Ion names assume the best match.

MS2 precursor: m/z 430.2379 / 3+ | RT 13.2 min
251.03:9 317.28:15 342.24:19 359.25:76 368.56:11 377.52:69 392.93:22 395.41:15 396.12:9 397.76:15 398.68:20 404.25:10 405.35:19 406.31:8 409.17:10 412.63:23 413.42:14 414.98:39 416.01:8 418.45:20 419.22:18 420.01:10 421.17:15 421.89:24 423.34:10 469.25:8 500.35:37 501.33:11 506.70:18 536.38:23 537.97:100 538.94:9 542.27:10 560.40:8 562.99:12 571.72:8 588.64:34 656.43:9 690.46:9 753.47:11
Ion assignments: {"317.28": "b6++", "359.25": "y10+++", "377.52": "y7++", "395.41": "b8++ or y3-H2O+", "469.25": "y9++", "500.35": "y4+", "501.33": "y4+ isotope", "536.38": "b5+", "537.97": "y10++", "562.99": "b11-H2O++", "588.64": "y11++", "656.43": "y6+", "690.46": "b7+", "753.47": "y7+"}
Proposed sequence: ITHLAPGVSHEK
Reliability: 0.99
Runners-up: none in contention
Modifications: none
Formula: C57H93N17O17
Intensity explained: 53%
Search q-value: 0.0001
Neutral mass: 1287.692 Da
Stretches of unproven order: L4-A5, S9-K12

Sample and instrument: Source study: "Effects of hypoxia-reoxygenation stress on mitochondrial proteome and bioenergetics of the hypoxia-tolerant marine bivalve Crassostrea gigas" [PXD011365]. This sample is of Magallana gigas origin. Recorded for this sample: material: gill mitochondria; extract: phosphoprotein-enriched mitochondrial proteins. Peptides were produced with trypsin as the protease. Fragmentation type: CID. MS2 resolution: low (0.5 m/z tolerance).